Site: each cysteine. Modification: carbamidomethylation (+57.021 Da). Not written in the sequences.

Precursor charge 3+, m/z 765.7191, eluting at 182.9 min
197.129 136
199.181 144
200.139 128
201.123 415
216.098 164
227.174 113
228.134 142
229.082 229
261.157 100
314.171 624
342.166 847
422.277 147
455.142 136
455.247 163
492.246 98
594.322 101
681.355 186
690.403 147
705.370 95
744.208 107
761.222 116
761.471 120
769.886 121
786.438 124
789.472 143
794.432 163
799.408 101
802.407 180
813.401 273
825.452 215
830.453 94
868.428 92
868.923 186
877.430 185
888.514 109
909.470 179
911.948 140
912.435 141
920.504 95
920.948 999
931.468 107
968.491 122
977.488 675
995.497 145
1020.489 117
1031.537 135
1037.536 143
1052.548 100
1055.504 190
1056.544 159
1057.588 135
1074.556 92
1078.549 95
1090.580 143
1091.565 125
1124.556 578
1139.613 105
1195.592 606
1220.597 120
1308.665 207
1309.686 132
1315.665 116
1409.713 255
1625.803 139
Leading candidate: (ac)-ADILSQSETLASQDLSGDFKK
Confidence: 99%
Could also be: nothing close
Mods: acetylation on the N-terminus
Elemental formula: C98H159N25O38
Theoretical neutral mass: 2294.1278 Da
Explained intensity: 67%
Organism: Homo sapiens
Neutral mass: 2294.135 Da
Order not shown by the fragments: A1-D2, G17-D18, F19-K21
Peak assignments:
| m/z | ion |
|---|---|
| 920.948 | y(17)^2 |
| 342.166 | b(3) |
| 977.488 | y(18)^2 |
| 314.171 | a(3) |
| 1195.592 | y(11) |
| 1124.556 | y(10) |
| 201.123 | internal LS |
| 813.401 | y(15)^2 |
| 1409.713 | y(13) |
| 229.082 | b(2) |
| 1308.665 | y(12) |
| 868.923 | y(16)-NH3^2 |
| 681.355 | y(6) |
| 877.430 | y(16)^2 |
| 909.470 | y(8) |
| 216.098 | internal SQ |
| 794.432 | y(7) |
| 455.247 | b(4) |
| 422.277 | y(3) |
| 199.181 | internal IL-CO |
| 1037.536 | y(9) |
| 912.435 | y(17)-NH3^2 |
| 911.948 | y(17)-H2O^2 |
| 1625.803 | y(15) |
| 968.491 | y(18)-H2O^2 |
| 769.886 | y(14)^2 |
| 1020.489 | y(9)-NH3 |
| 227.174 | internal IL |
| 594.322 | y(5) |
| 705.370 | y(13)^2 |
| 868.428 | y(16)-H2O^2 |

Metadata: The sample was obtained from Homo sapiens. A methods benchmark asking whether a fast online 2D SCX-RP UHPLC-MS/MS workflow can match or beat long-gradient 1D RP UHPLC-MS/MS for proteome coverage, given total analysis time and sample amount. A human cell lysate digest was analysed by 1D runs with gradients from 45 to 600 min in triplicate, and by 2D runs with short or long gradients over SCX salt-step fractions. Recorded for this sample: material: cell lysate tryptic digest; method: 1D RP UHPLC-MS/MS, 240 min gradient. Digestion was done with trypsin. Fragmented by HCD.